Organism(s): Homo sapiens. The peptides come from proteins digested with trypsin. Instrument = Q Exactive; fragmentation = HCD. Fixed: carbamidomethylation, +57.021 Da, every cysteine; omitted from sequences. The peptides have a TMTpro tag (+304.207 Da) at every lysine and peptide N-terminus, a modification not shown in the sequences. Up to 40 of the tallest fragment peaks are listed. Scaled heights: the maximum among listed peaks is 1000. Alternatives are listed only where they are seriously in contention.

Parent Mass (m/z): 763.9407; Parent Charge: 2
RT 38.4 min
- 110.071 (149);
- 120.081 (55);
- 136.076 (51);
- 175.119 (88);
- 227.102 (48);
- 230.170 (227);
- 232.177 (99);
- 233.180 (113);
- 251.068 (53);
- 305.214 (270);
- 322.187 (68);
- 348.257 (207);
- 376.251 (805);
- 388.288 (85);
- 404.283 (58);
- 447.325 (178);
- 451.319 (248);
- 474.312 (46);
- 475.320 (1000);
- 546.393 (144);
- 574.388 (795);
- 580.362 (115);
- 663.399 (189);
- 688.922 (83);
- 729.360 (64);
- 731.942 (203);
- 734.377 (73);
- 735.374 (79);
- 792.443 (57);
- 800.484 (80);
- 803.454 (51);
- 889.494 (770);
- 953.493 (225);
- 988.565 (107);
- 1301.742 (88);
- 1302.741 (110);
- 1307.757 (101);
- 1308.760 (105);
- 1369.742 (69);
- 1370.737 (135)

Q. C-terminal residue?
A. K (lysine).

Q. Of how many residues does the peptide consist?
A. Number of residues: 8.

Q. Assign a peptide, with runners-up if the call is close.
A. AVVPEM(+15.99)EK
Estimated probability: 0.99
Alternatives: none

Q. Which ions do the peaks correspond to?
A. {"y1 +K": 451.32, "y2 +E": 580.36, "y5 +PEM(+15.99)": 953.49, "b1 +A": 376.25, "b2 +V": 475.32, "b3 +V": 574.39, "b5 +PE": 800.48, "y3-CH4SO": 663.40, "y4-CH4SO": 792.44, "y5-CH4SO": 889.49, "y6-CH4SO": 988.57, "a1": 348.26, "a2": 447.33, "a3": 546.39, "parent-CH4SO^2+": 731.94, "internal PE": 227.10, "intact tag": 305.21}

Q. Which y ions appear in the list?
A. y1, y2 and y5.